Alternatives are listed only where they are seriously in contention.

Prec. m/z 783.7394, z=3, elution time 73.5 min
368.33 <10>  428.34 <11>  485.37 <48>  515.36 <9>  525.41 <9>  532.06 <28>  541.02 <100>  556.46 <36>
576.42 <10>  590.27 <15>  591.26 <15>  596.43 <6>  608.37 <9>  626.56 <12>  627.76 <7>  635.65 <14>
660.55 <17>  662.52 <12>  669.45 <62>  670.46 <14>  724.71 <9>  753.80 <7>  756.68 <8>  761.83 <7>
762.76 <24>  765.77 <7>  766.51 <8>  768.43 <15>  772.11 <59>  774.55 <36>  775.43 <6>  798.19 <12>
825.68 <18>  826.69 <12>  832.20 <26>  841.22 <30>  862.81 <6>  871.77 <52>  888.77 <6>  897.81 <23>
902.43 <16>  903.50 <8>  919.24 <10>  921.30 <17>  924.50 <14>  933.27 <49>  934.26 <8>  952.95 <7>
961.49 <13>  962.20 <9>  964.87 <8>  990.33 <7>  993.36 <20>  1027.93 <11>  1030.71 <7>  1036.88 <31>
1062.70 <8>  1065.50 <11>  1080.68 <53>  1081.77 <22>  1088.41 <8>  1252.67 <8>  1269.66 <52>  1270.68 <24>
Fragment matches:
* 541.02 = y12++
* 669.45 = y7
* 1080.68 = y12
* 1269.66 = b12
* 871.77 = y18++
* 933.27 = b19++
* 485.37 = y5
* 556.46 = y6
* 1036.88 = y22++
* 841.22 = b17++
* 832.20 = b17-H2O++
* 1270.68 = b12 13C
* 897.81 = b18++
* 1081.77 = y12 13C
* 993.36 = y21++
* 825.68 = y9
* 660.55 = y15++
* 921.30 = y19++
* 902.43 = b8
* 590.27 = b6-H2O
* 768.43 = y8
* 670.46 = y7 13C
* 635.65 = b12++
* 961.49 = b20++
* 626.56 = b12-H2O++
* 826.69 = y9 13C
* 798.19 = y17++
* 662.52 = y21+++
* 428.34 = y4
* 1065.50 = y23++
* 576.42 = y13++
* 724.71 = y16++
* 608.37 = b6
* 1252.67 = b12-NH3
* 1062.70 = y12-H2O
* 903.50 = b8 13C
* 964.87 = y20++
* 1088.41 = b23++
* 990.33 = b21++
Candidate: (cam)-YGSGSVFM(ox)KPAAPGTGVIAGGPVR
Confidence in the match: 0.55

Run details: Species sampled: Staphylococcus aureus subsp. aureus str. Newman. Experimental condition: strain: Newman; material: cells; medium: chemically defined medium without methionine; treatment: methionine addition after methionine deprivation; dose: 10 mM methionine; time: 60 min after methionine addition; method: Orbitrap Elite, label-free. Proteins were digested with trypsin. Method used for fragmentation: CID. Fragment masses are of low resolution, good to about 0.5 m/z.